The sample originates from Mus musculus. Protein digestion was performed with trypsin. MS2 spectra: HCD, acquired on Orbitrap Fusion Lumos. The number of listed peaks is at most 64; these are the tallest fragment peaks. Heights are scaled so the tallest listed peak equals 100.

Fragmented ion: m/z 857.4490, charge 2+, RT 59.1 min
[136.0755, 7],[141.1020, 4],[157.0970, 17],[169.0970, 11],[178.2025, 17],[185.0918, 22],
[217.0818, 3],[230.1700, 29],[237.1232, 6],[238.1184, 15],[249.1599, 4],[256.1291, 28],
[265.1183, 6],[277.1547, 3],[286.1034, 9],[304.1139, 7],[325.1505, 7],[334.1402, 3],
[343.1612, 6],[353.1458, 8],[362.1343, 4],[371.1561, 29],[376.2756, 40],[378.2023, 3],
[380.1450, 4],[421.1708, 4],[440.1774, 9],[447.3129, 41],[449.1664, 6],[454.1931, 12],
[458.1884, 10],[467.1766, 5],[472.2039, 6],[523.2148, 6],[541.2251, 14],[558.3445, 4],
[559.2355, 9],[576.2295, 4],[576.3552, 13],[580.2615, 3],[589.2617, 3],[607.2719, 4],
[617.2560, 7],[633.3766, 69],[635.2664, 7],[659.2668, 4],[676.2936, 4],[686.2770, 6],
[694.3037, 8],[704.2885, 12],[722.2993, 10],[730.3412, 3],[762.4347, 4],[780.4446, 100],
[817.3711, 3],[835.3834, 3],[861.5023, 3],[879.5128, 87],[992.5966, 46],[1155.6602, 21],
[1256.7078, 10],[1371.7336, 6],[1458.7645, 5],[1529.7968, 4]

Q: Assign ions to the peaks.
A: 376.2756 (y1+), 447.3129 (y2+), 576.3552 (y3+), 633.3766 (y4+), 780.4446 (y5+), 879.5128 (y6+), 992.5966 (y7+), 1155.6602 (y8+), 1256.7078 (y9+), 1371.7336 (y10+), 1458.7645 (y11+), 1529.7968 (y12+), 185.0918 (b2+), 256.1291 (b3+), 343.1612 (b4+), 458.1884 (b5+), 559.2355 (b6+), 722.2993 (b7+), 835.3834 (b8+), 558.3445 (y3-H2O+), 762.4347 (y5-H2O+), 861.5023 (y6-H2O+), 238.1184 (b3-H2O+), 325.1505 (b4-H2O+), 440.1774 (b5-H2O+), 541.2251 (b6-H2O+), 704.2885 (b7-H2O+), 817.3711 (b8-H2O+), 157.0970 (a2+), 694.3037 (a7+), 141.1020 (int. PA-CO), 169.0970 (int. PA), 217.0818 (int. DT), 237.1232 (int. TY-CO), 249.1599 (int. YI-CO), 265.1183 (int. TY), 277.1547 (int. YI), 286.1034 (int. SDT-H2O), 304.1139 (int. SDT), 334.1402 (int. FGE), 362.1343 (int. DTY-H2O), 371.1561 (int. PASD), 378.2023 (int. TYI), 380.1450 (int. DTY), 467.1766 (int. SDTY), 472.2039 (int. PASDT), 635.2664 (int. PASDTY), 136.0755 (imm Y), 230.1700 (whole tag)

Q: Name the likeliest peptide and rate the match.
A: SPASDTYIVFGEAK[+229.1629]
Assignment confidence: confident

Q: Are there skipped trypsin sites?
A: Missed sites: 0.